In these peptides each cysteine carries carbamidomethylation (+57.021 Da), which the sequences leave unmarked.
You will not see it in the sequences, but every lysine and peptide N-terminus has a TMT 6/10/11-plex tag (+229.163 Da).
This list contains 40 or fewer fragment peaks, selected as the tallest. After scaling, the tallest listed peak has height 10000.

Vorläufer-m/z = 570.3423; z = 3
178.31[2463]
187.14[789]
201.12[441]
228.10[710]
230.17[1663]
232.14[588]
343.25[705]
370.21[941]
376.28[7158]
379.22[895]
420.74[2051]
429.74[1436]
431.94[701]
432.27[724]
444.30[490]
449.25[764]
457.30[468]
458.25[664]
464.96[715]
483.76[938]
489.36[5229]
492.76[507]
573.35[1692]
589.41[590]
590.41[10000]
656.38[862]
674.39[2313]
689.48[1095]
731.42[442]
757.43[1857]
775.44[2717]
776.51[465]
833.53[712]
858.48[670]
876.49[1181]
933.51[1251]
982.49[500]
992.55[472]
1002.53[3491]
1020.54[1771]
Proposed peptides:
#1 ITETTTGSVTLK 99%
Modifications: only the fixed ones
Elemental formula: C69[13C]8H135N15[15N]2O25
Precursor error: +1.6 ppm
Bond coverage: 11 of 11
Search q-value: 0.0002
Precursor neutral mass: 1708.005 Da
Stretches of unproven order: none
Labelled peaks: {"int VT": 201.12, "whole tag": 230.17, "b1": 343.25, "y1": 376.28, "b2": 444.30, "y2": 489.36, "b3": 573.35, "y3": 590.41, "b4-H2O": 656.38, "b4": 674.39, "y4": 689.48, "b5-H2O": 757.43, "b5": 775.44, "y5": 776.51, "y6": 833.53, "b6-H2O": 858.48, "b6": 876.49, "b7": 933.51, "a8": 992.55, "b8-H2O": 1002.53, "b8": 1020.54}

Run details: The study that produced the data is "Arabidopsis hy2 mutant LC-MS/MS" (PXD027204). The sample under study is from Arabidopsis thaliana. Conditions of this sample: strain: Col-4; material: seedlings; genotype: wild type; medium: half-strength Murashige and Skoog, 1% sucrose, agar; fraction: 5. Proteolytic enzyme: trypsin. The instrument was Orbitrap Fusion Lumos, and the fragmentation method was HCD.